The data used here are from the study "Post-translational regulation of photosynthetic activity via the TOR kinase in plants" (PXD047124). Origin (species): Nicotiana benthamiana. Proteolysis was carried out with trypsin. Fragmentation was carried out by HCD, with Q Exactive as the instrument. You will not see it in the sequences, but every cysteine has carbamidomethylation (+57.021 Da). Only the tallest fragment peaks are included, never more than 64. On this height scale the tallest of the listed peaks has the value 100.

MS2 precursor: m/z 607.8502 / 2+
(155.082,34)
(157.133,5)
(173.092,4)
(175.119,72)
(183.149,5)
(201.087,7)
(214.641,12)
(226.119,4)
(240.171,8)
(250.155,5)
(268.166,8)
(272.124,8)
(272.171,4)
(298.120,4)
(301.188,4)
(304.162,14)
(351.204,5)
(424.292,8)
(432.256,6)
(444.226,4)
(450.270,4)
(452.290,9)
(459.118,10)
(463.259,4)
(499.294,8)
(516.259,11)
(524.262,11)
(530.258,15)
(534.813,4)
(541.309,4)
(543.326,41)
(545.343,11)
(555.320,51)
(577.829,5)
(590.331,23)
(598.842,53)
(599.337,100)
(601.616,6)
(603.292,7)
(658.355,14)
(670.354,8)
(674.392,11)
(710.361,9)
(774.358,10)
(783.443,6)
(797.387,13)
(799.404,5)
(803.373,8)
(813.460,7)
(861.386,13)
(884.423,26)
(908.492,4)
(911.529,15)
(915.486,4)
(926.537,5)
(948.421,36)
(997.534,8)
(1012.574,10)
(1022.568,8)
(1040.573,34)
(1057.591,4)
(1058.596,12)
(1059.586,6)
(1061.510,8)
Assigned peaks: 599.337 is precursor-NH3++; 175.119 is y1; 598.842 is precursor-H2O++; 543.326 is y9++; 1040.573 is b9; 911.529 is b8; 304.162 is y2; 674.392 is y5; 545.343 is y4; 1012.574 is a9; 499.294 is y8-NH3++; 670.354 is b6; 1022.568 is b9-H2O; 272.124 is b3; 813.460 is y6-NH3; 201.087 is b2; 432.256 is y3; 783.443 is b7; 926.537 is y7-NH3; 173.092 is a2; 534.813 is y9-NH3++; 541.309 is b5
Peptide call: EAALREIKER, probability 90%
Calculated mass: 1213.6779 Da
Precursor mass error: +6.5 ppm
Precursor neutral mass: 1213.686 Da
Residues whose order the peaks leave open: L4-R5